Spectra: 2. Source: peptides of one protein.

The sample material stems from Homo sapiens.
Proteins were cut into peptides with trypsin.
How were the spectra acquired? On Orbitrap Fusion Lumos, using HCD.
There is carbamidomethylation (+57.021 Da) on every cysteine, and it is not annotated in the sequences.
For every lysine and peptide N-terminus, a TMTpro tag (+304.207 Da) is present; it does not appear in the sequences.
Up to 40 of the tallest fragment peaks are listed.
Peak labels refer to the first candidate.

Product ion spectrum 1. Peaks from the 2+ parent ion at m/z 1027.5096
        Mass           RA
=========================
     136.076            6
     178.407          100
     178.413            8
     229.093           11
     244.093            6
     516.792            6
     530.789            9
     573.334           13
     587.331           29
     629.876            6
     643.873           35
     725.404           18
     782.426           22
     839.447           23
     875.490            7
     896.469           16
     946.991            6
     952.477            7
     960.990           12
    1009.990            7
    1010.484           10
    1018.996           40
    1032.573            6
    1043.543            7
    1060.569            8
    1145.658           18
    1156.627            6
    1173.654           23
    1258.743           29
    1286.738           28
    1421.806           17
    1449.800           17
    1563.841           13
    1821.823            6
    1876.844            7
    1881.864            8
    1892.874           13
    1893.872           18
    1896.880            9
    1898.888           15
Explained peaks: 875.49 is b5, 1060.57 is b7, 530.79 is b7^2+, 1173.65 is b8, 587.33 is b8^2+, 1286.74 is b9, 643.87 is b9^2+, 1449.80 is b10, 725.40 is b10^2+, 1563.84 is b11, 782.43 is b11^2+, 839.45 is b12^2+, 896.47 is b13^2+, 960.99 is b14^2+, 1043.54 is b7-NH3, 1156.63 is b8-NH3, 952.48 is b14-NH3^2+, 1032.57 is a7, 1145.66 is a8, 1258.74 is a9, 1421.81 is a10, 1019.00 is precursor-NH3^2+, 229.09 is internal NN, 244.09 is internal EN, 136.08 is imm(Y)
Peptide: TSRPENAIIYNNNED
Chance of being right: 0.99
Next best: none found

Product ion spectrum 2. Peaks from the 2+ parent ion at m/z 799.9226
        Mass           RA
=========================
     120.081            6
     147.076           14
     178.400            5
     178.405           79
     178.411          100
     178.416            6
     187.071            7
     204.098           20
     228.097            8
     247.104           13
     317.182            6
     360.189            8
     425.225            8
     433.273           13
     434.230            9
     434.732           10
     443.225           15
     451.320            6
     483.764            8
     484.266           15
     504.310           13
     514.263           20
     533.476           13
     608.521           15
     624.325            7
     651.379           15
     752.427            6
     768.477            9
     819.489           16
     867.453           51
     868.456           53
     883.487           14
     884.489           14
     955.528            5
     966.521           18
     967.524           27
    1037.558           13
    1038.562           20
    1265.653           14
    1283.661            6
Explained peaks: 147.08 is y1, 204.10 is y2, 317.18 is y3, 433.27 is b1, 504.31 is b2, 651.38 is b3, 752.43 is b4, 867.45 is b5, 966.52 is b6, 1037.56 is b7, 187.07 is y2-NH3, 443.23 is y5-H2O, 120.08 is imm(F), 868.46 is b5 isotope
Peptide: QAFTDVATGSLGQ
Chance of being right: 0.99
Next best: none found

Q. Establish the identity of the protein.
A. Transketolase (TKT, P29401).

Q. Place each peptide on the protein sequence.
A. QAFTDVATGSLGQ (115-127), TSRPENAIIYNNNED (472-486).

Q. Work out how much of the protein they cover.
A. 4%, that is 28 of 623 residues.